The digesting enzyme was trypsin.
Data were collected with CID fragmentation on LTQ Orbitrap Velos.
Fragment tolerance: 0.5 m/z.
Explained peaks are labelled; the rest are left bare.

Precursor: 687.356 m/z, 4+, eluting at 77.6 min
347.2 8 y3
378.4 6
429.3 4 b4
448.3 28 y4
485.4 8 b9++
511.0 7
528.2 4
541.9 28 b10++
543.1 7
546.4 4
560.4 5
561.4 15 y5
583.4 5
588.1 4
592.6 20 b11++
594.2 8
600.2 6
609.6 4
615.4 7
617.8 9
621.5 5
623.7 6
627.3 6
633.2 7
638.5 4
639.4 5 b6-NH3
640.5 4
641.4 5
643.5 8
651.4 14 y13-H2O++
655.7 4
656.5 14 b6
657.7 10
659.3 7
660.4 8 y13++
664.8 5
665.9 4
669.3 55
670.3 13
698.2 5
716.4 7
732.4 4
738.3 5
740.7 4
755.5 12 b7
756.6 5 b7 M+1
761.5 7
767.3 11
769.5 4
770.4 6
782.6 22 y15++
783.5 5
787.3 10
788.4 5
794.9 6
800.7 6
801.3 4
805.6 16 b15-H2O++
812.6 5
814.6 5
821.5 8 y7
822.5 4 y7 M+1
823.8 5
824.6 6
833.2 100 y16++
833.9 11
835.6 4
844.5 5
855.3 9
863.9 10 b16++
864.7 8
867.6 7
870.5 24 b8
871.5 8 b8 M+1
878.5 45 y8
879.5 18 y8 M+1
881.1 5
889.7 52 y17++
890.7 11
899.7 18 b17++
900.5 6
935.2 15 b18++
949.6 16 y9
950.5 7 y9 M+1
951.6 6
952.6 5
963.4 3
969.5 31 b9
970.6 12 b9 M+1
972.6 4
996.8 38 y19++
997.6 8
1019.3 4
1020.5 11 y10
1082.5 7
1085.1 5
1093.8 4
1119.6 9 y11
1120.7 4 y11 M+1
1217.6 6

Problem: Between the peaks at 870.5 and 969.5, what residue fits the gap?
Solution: Peak-to-peak difference 99.0; matches valine (V), residue mass 99.1.

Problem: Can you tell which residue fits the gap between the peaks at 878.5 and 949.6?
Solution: Gap of 71.1 observed, consistent with residue mass 71.0 for alanine (A).

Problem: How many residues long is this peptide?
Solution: It has 26 residues.

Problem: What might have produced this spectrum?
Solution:
  VTLDNIVDVITDETVVAAGEMITAEK (99%)

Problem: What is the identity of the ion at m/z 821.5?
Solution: The peak at m/z 821.5 comes from y7, that is, the last 7 residues (EMITAEK), charge 1+.